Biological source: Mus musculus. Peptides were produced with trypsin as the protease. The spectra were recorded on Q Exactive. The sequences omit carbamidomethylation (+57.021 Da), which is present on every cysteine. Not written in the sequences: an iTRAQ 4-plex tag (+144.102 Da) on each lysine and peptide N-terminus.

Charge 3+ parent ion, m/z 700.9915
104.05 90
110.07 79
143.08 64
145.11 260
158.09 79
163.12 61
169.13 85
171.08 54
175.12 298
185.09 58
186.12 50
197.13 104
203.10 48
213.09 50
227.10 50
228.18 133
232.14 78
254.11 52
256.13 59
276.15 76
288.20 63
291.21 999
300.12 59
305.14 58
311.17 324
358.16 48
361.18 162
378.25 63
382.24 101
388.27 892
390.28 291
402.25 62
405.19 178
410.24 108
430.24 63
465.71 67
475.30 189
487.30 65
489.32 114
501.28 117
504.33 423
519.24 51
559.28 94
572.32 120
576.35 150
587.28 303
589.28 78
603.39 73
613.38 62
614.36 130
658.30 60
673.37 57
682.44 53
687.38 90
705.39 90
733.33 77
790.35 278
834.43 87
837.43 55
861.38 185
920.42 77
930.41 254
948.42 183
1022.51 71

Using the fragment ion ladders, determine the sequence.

The precursor appears at m/z 700.9915 with charge 3+; its neutral mass is 2099.953 Da.

y series, read from the C-terminus, beginning at water plus a proton (19.018):
y1 291.21: +272.19 = K(+144.10)
y2 388.27: +97.06 = P
y3 475.30: +87.03 = S
y4 576.35: +101.05 = T
y5 705.39: +129.04 = E
y6 834.43: +129.04 = E
y8 1022.51: +188.08 = possibly G + M, or S + T (order not shown)
MH+ - last y ion: 1078.45 = residues left unassigned

The b series is read from the N-terminus and starts from a proton (1.007):
b1 276.15: +275.14 = M with the terminal +144.10
b2 405.19: +129.04 = E
b4 589.28: +184.09 = possibly P + S (order not shown)
b6 733.33: +144.05 = possibly G + S (order not shown)
b7 790.35: +57.02 = G
b8 861.38: +71.03 = A
b9 948.42: +87.04 = S

Between the cleavages of b 948.42 and y 1022.51, by the precursor mass: 131.04 = M

Together the steps give ME[184.09][144.05]GASM[188.08]EETSPK, with each open stretch written as its mass.

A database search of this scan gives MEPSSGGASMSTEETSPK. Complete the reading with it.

- PS: calculated 184.085, observed 184.09
- SG: calculated 144.053, observed 144.05
- ST: calculated 188.080, observed 188.08
The whole peptide comes to 2099.959 Da, against 2099.953 measured.

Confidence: 99%
Interpreted peaks: 104.05 = Imm-M, 145.11 = cleaved tag, 185.09 = internal-PS, 186.12 = y2-17^2, 227.10 = internal-EP, 276.15 = b1, 291.21 = y1, 388.27 = y2, 405.19 = b2, 475.30 = y3, 576.35 = y4, 589.28 = b4, 658.30 = b5-18, 687.38 = y5-18, 705.39 = y5, 733.33 = b6, 790.35 = b7, 834.43 = y6, 861.38 = b8, 920.42 = a9, 930.41 = b9-18, 948.42 = b9, 1022.51 = y8